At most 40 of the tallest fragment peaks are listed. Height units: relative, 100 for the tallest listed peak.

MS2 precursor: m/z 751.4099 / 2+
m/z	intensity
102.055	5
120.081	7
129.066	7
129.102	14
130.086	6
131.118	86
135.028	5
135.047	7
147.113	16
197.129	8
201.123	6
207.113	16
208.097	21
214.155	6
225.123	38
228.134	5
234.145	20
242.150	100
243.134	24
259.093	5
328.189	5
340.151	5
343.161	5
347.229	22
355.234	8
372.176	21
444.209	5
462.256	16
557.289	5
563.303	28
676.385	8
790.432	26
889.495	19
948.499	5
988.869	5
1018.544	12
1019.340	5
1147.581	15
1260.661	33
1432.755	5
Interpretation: LQLEEVNITDLSK (0.99)
Modifications: none; Formula: C65H112N16O24; Mass error: +1.1 ppm; Intensity explained: 71%; Backbone bonds with an ion: 11 of 12; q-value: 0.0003; Protein's organism: Mus musculus; Stretches of unproven order: L1-Q2
Annotation:
102.055	5	E immonium
120.081	7	none
129.066	7	none
129.102	14	y1-H2O
130.086	6	y1-NH3
131.118	86	none
135.028	5	none
135.047	7	none
147.113	16	y1
197.129	8	none
201.123	6	LS internal
207.113	16	none
208.097	21	none
214.155	6	a2
225.123	38	b2-NH3
228.134	5	NI internal
234.145	20	y2
242.150	100	b2
243.134	24	LE internal
259.093	5	EE internal
328.189	5	none
340.151	5	none
343.161	5	EVN internal
347.229	22	y3
355.234	8	b3
372.176	21	LEE internal
444.209	5	NITD internal
462.256	16	y4
557.289	5	none
563.303	28	y5
676.385	8	y6
790.432	26	y7
889.495	19	y8
948.499	5	none
988.869	5	none
1018.544	12	y9
1019.340	5	none
1147.581	15	y10
1260.661	33	y11
1432.755	5	none

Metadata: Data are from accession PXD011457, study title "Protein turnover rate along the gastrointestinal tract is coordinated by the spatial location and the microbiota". Biological source: Mus musculus. The sample: treatment: germ-free. Protein digestion was performed with trypsin. Fragmentation used: HCD.